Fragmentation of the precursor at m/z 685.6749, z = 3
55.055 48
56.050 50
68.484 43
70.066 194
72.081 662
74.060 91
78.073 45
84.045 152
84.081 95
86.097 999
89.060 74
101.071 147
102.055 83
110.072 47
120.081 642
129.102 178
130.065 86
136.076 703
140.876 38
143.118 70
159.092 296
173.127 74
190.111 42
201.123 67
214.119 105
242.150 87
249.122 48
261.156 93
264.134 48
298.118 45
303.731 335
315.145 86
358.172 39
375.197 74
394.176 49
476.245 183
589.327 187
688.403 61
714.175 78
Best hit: AGLEGDVWQYFTVLTNNK (confidence 90%)
Monoisotopic mass: 2054.0109 Da; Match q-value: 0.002; From protein: GMP synthase [glutamine-hydrolyzing] (guaA, A0ABN9YSB5); Location: 426-443; Measured neutral mass: 2054.003 Da; Order taken from the database: A1-L3, E4-T12
Ions assigned:
55.055 48 ?
56.050 50 ?
68.484 43 ?
70.066 194 ?
72.081 662 immonium V
74.060 91 y1++
78.073 45 ?
84.045 152 immonium E-H2O
84.081 95 immonium K-NH3
86.097 999 immonium L/I
89.060 74 ?
101.071 147 a2
102.055 83 immonium E
110.072 47 ?
120.081 642 immonium F
129.102 178 y1-H2O
130.065 86 ?
136.076 703 immonium Y
140.876 38 ?
143.118 70 ?
159.092 296 immonium W
173.127 74 internal-TV-CO
190.111 42 ?
201.123 67 internal-TV
214.119 105 ?
242.150 87 b3
249.122 48 internal-FT
261.156 93 y2
264.134 48 ?
298.118 45 ?
303.731 335 ?
315.145 86 internal-WQ
358.172 39 y3-NH3
375.197 74 y3
394.176 49 ?
476.245 183 y4
589.327 187 y5
688.403 61 y6
714.175 78 ?

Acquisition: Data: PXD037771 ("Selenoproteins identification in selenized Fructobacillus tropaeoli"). The sample originates from Fructobacillus tropaeoli. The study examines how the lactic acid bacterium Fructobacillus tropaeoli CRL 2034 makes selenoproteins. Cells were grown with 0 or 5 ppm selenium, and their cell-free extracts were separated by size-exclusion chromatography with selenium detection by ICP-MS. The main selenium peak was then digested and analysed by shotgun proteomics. Cell-free extract separated by SEC (Superdex 200) with ICP-MS detection of Se; main peak collected, reduced (DTT), alkylated (iodoacetamide), trypsin digested on filter; nanoLC C18 90 min gradient, Q Exactive HF MS/MS. Sample details: strain: CRL 2034; material: cell-free extract; medium: MRSf; time: 24 h growth; extract: size-exclusion chromatography selenium peak fraction, trypsin digest. Proteins were cut into peptides with trypsin. The instrument was Q Exactive HF, and the fragmentation method was HCD.